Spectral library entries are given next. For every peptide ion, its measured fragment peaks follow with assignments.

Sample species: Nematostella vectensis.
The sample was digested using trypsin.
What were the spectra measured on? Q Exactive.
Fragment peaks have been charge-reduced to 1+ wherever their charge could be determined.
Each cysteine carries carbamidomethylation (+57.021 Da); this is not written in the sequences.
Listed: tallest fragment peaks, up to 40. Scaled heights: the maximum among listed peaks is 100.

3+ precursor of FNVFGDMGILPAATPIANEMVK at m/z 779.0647
169.0972;16 (PA internal)
183.1491;7
187.1440;4
233.1646;14
240.1341;15 (PAA internal)
261.1594;28
262.1187;33 (b2)
323.1711;8
341.1819;11 (PAAT internal)
360.2281;12
361.1872;11 (b3)
414.2456;23
525.2668;6 (PIANE internal)
621.3425;9
621.8328;5
656.3069;5 (PIANEM internal)
691.3439;19 (y6)
737.4667;32
755.3745;4
804.4295;8 (y7)
824.4966;20
851.3390;6 (b8-NH3)
868.3638;9 (b8)
901.4794;100 (y8)
964.4161;7 (b9-NH3)
971.5660;20
981.4468;17 (b9)
1002.5277;20 (y9)
1073.5642;13 (y10)
1077.5144;7 (b10-NH3)
1086.5930;24
1094.5356;12 (b10)
1144.6046;6 (y11)
1199.6780;20
1223.6432;29 (y12-H2O)
1241.6538;41 (y12)
1298.7423;7
1336.7264;6 (y13-H2O)
1354.7310;4 (y13)
1747.9744;7
Estimated confidence: high

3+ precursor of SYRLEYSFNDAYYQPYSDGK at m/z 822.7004
204.1343;12 (y2)
207.1128;8 (SF-CO internal)
216.0975;6
235.1074;7 (SF internal)
292.1291;8 (YQ internal)
319.1606;7 (y3)
327.1317;7 (YY internal)
406.1941;18 (y4)
463.1803;13 (PYSD internal)
569.2521;7 (y5)
649.3290;17 (b5)
666.3090;100 (y6)
699.8143;6
722.3545;5
776.3542;6 (y7-H2O)
777.3411;26 (y7-NH3)
794.3708;6 (y7)
812.3911;19 (b6)
892.4564;5
899.4246;13 (b7)
957.4283;36 (y8)
970.0421;6
997.5017;5
1011.5751;8
1013.5696;6
1046.4957;13 (b8)
1093.5350;12
1120.4890;22 (y9)
1193.6084;6
1275.5631;41 (b10)
1346.6035;30 (b11)
1509.6831;8 (b12)
1510.6678;11
1626.8331;12
1644.8688;27
1667.7993;7
1886.8246;6
1940.0453;31
1973.8702;15
2154.1179;12
Estimated confidence: high

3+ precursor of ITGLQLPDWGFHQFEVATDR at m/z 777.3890
171.1128;4 (GL internal)
175.1192;8 (y1)
187.1442;9 (a2)
197.1283;4 (b2-H2O)
199.1804;4
213.0869;3 (PD internal)
215.1389;8 (b2)
227.1025;4
242.1502;6 (LQ internal)
254.1500;13 (b3-H2O)
272.1598;9 (b3)
299.1712;8 (GLQ internal)
357.2499;6
400.2204;8 (TGLQ internal)
461.2520;5
462.2341;5 (y4)
496.2758;4 (b5-NH3)
513.3073;6 (b5)
551.7679;4 (y9++)
645.3692;11
690.3401;4 (y6)
758.4501;9
837.4116;10 (y7)
871.5319;7
964.9528;10 (y16-NH3++)
965.4614;19 (y8)
1000.5806;19
1069.6394;5
1070.6494;6
1097.5793;4
1102.5242;7 (y9)
1113.6774;4
1249.5945;4 (y10)
1306.6248;11 (y11)
1492.6952;34 (y12)
1607.7185;7 (y13)
1687.7531;4 (y14-NH3)
1704.7742;100 (y14)
1817.8534;24 (y15)
2116.0283;13 (y18)
Estimated confidence: high